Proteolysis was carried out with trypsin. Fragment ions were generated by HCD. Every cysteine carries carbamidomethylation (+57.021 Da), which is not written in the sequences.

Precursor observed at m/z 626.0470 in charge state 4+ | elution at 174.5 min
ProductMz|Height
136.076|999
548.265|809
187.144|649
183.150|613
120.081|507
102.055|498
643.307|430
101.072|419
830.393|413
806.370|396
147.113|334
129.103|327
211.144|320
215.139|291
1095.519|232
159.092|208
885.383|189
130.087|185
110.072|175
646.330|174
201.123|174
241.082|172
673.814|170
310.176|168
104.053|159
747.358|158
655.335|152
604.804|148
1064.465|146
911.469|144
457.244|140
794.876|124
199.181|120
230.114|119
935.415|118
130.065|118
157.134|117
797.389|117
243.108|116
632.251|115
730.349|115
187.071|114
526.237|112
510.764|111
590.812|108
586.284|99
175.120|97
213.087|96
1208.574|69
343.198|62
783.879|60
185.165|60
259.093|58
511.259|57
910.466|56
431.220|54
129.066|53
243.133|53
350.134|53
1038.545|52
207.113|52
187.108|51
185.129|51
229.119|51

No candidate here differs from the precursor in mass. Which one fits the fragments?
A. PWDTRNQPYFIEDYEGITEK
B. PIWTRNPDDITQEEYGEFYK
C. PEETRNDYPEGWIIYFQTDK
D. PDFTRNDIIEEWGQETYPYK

Answer: B

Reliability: 99%
Annotated peaks:
* 101.072 = Imm-Q
* 102.055 = Imm-E
* 120.081 = Imm-F
* 129.103 = y(1)-H2O
* 130.087 = y(1)-NH3
* 136.076 = Imm-Y
* 147.113 = y(1)
* 159.092 = Imm-W
* 183.150 = a(2)
* 187.071 = int. GE
* 187.144 = int. IT-CO
* 201.123 = int. DI-CO
* 211.144 = b(2)
* 213.087 = int. PD
* 215.139 = int. IT
* 229.119 = int. DI
* 230.114 = int. TQ
* 241.082 = int. EE-H2O
* 259.093 = int. EE
* 310.176 = y(2)
* 343.198 = int. ITQ
* 350.134 = int. EYG
* 457.244 = y(3)
* 548.265 = b(9)^2
* 586.284 = y(4)
* 604.804 = b(10)^2
* 643.307 = y(5)
* 646.330 = b(11)-H2O^2
* 655.335 = b(11)^2
* 783.879 = b(13)^2
* 806.370 = y(6)
* 935.415 = y(7)
* 1064.465 = y(8)
* 1095.519 = b(9)